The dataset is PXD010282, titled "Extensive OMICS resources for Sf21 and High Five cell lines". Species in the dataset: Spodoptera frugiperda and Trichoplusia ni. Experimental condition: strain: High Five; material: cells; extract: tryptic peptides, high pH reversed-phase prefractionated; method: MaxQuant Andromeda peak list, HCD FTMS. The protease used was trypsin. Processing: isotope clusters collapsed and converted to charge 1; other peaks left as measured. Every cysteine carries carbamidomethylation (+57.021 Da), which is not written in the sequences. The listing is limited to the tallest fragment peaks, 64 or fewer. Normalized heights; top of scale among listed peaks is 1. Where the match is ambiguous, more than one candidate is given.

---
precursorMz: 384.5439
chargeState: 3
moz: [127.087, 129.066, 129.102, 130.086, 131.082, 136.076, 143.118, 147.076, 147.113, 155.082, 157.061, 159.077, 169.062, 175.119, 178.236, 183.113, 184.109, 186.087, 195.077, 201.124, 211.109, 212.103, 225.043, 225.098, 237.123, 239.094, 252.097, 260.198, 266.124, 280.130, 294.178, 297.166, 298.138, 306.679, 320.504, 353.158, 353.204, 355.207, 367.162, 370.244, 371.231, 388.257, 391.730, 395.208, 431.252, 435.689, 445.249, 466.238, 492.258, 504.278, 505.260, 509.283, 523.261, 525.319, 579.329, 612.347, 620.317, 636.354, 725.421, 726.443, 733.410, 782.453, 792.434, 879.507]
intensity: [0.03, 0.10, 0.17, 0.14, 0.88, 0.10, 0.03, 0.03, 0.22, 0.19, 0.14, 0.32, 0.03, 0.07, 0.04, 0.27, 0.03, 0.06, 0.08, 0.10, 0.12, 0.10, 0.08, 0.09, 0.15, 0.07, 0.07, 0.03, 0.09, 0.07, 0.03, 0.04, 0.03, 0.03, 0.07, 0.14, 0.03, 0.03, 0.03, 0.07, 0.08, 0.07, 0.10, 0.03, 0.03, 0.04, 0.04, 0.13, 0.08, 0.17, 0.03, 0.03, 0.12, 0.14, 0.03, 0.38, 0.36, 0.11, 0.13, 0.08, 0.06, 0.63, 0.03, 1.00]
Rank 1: SANPGLSHQIK - 99%
Molecular formula: C49H82N16O16 | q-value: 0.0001 | Protein: Uncharacterized protein LOC113503515 (LOC113503515, A0A7E5WKM9) | Precursor neutral mass: 1150.610 Da
Fragment ions: y1 = 147.11, y2 = 260.20, y3 = 388.26, y4 = 525.32, y5 = 612.35, y5^2+ = 306.68, y7 = 782.45, y7^2+ = 391.73, y8 = 879.51, b2 = 159.08, y1-18 = 129.10, y1-17 = 130.09, y3-18 = 370.24, y3-17 = 371.23, y8-18^2+ = 431.25, a2 = 131.08, internal PG-28 = 127.09, internal PG = 155.08, internal LS-18 = 183.11, internal NP-28 = 184.11, internal AN = 186.09, internal LS = 201.12, internal NP = 212.10, internal SH = 225.10, internal HQ = 266.12, internal SHQ = 353.16, internal PGLSH = 492.26, internal PGLSHQ = 620.32